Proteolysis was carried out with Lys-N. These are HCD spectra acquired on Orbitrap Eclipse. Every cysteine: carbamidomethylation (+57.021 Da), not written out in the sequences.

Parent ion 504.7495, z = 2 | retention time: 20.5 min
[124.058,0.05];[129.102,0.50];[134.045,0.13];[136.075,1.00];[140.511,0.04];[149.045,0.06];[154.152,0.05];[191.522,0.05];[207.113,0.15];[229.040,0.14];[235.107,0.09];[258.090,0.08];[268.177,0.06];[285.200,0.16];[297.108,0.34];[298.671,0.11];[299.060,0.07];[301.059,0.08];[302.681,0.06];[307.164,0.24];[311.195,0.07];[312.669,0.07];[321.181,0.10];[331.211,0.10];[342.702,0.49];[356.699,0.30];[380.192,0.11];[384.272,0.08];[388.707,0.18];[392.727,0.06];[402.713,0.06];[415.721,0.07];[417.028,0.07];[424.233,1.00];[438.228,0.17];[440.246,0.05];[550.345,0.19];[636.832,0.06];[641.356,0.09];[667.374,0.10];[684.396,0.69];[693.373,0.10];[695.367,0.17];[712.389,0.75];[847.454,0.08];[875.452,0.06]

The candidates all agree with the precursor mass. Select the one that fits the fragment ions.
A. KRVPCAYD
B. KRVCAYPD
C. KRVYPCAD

KRVPCAYD, labeled A.

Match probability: 99%
Fragment ions: 134.045 is y1 | 136.075 is Y immonium | 268.177 is b2-NH3 | 285.200 is b2 | 297.108 is y2 | 312.669 is b5-NH3 2+ | 321.181 is b5 2+ | 356.699 is b6 2+ | 384.272 is b3 | 438.228 is b7 2+ | 641.356 is b5 | 684.396 is a6 | 695.367 is b6-NH3 | 712.389 is b6 | 847.454 is a7 | 875.452 is b7